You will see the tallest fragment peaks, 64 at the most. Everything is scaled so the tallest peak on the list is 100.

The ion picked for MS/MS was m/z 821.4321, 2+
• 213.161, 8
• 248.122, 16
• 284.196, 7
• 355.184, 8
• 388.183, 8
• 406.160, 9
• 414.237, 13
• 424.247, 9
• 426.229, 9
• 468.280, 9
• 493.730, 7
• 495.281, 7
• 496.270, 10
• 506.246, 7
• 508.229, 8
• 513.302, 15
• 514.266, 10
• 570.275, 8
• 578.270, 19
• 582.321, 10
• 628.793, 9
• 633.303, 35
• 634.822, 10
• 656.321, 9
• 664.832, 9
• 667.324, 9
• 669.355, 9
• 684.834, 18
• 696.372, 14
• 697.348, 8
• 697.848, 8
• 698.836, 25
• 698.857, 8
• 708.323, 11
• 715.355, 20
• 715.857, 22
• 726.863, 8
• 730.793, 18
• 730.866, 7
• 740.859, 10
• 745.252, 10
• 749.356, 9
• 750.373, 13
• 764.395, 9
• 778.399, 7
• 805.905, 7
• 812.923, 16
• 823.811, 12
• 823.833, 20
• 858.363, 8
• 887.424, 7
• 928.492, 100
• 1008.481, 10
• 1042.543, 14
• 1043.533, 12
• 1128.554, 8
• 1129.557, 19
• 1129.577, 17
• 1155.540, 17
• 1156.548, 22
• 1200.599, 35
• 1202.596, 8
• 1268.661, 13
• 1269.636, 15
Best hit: VLTQASNPVVC(cam)TQPK
Assignment confidence: 99%
Formula: C70H120N20O23S
Precursor error: -3.6 ppm
Intensity explained: 42%
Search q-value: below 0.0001
From protein: Transmembrane protease serine 2 (TMPRSS2, O15393)
Observed mass: 1640.850 Da
Order taken from the database: V1-L2, P8-V10, C11-K15
Interpreted peaks:
213.161,b2
388.183,internal TQAS
414.237,internal LTQA
496.270,b5-NH3
513.302,b5
582.321,b6-H2O
633.303,y5
656.321,y12-NH3^2
664.832,y12^2
696.372,b7-H2O
697.348,b7-NH3
715.355,y13^2
715.857,y13^2 13C
812.923,precursor-NH3^2
928.492,y8
1042.543,y9
1129.577,y10
1200.599,y11

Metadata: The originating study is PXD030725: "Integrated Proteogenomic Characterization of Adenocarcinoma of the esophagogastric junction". The material is from Homo sapiens. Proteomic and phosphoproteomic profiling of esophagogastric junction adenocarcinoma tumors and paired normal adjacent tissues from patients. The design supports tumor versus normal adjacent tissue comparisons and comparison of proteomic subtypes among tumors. The sample: material: esophagogastric junction tissue. The peptides result from digestion with trypsin. Spectra from autoflex.